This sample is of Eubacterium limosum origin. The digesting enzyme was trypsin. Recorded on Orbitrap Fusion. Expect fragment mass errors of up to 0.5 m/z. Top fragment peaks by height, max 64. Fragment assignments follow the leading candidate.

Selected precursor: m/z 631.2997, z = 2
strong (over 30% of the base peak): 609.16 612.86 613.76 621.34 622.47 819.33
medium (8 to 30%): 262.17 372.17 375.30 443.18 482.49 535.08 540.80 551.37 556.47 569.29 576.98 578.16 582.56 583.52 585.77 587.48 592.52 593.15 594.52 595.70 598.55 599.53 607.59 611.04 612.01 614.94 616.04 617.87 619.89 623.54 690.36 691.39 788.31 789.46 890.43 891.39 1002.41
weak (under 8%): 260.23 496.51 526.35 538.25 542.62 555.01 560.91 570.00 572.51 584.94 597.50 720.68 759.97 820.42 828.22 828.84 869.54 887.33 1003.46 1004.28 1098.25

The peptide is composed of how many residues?
12 residues long.

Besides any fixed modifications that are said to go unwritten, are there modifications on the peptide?
No modification to report.

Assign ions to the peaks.
260.23 is y2 +IK; 375.30 is y3 +D; 690.36 is y6 +SDI; 819.33 is y7 +E; 890.43 is y8 +A; 538.25 is y10++ +AN; 372.17 is b4; 443.18 is b5 +A; 887.33 is b9; 1002.41 is b10 +D; 869.54 is b9-H2O; 622.47 is prec-H2O++; 691.39 is y6 13C; 820.42 is y7 13C

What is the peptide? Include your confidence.
GEANAESDIDIK - very high, 99%

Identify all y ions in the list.
y2, y3, y6, y7, y8 and y10.

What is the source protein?
Nucleotidyltransferase (B2M23_16495, A0AAC9W4K9), residues 36 to 47.

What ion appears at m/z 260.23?
The signal at m/z 260.23 corresponds to y2, namely the last 2 residues (IK), charge 1+.

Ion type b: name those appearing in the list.
b4, b5, b9 and b10.